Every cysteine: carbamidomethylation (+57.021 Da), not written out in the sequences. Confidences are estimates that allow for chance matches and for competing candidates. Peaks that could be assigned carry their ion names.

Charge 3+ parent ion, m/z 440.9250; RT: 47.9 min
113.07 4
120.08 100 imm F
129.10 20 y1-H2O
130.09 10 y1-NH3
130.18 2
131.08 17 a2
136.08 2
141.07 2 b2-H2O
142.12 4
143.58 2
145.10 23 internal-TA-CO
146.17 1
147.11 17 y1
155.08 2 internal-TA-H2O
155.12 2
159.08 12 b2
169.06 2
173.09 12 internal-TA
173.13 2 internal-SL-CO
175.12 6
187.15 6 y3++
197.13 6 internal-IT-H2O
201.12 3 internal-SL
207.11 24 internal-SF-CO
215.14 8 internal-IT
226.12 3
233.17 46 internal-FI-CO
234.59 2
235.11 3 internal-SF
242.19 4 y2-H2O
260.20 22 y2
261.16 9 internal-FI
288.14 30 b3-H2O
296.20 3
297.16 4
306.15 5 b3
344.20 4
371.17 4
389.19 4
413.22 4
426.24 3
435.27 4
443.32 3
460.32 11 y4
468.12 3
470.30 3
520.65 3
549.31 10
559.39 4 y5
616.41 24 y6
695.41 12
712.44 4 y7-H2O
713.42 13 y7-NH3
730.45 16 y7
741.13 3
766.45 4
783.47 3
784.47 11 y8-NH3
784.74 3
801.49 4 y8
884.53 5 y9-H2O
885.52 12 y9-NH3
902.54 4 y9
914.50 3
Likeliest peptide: ASFITANGVSLLK (0.99)
Modified residues: none; Chemical formula: C60H101N15O18; Calculated mass: 1319.7449 Da; Precursor error: +6.3 ppm; From protein: Protein unc-45 homolog A (UNC45A, Q9H3U1); Neutral mass: 1319.753 Da; Stretches of unproven order: A1-S2

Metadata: This one is from Homo sapiens. The protein sample was treated with trypsin for digestion. Peptide fragmentation: HCD.